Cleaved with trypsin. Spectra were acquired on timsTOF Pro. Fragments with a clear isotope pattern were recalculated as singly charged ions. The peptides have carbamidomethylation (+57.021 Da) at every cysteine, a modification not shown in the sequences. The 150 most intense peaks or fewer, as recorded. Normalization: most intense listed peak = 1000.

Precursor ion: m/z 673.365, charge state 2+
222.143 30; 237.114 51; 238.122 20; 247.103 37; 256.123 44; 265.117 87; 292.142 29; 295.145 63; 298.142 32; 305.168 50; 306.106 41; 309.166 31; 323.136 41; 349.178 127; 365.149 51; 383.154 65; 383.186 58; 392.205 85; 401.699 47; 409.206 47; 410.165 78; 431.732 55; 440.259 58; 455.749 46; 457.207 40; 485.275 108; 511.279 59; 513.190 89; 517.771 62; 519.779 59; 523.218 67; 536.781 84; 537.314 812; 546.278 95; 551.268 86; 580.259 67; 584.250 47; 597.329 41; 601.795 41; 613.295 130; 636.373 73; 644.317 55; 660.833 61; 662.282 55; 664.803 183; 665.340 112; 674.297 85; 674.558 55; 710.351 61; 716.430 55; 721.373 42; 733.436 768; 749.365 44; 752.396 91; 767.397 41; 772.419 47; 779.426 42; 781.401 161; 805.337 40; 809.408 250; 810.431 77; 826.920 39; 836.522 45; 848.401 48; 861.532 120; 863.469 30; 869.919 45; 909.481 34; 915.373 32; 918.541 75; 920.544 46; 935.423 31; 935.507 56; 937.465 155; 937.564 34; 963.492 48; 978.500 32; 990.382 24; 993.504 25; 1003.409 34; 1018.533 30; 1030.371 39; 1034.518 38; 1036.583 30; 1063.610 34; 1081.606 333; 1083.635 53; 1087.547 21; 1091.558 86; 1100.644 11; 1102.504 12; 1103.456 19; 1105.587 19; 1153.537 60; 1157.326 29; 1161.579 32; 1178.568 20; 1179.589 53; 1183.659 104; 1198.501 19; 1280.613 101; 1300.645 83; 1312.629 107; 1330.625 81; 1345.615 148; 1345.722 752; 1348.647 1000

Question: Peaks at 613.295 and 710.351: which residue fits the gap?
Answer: Spacing 97.056 -> proline (P), residue mass 97.053.

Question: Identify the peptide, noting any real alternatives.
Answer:
1. YTYGKPVPGHVK - 99%

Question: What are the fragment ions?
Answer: 440.259 y4; 537.314 y5; 636.373 y6; 733.436 y7; 861.532 y8; 918.541 y9; 1081.606 y10; 265.117 b2; 613.295 b5; 710.351 b6; 809.408 b7; 963.492 b9; 247.103 b2-H2O; 410.165 b3-H2O; 1345.722 prec

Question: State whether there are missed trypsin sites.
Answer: The peptide contains none.

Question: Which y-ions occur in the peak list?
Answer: y4, y5, y6, y7, y8, y9 and y10.

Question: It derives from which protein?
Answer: Murinoglobulin-1 (Mug1, P28665), residues 254 to 265.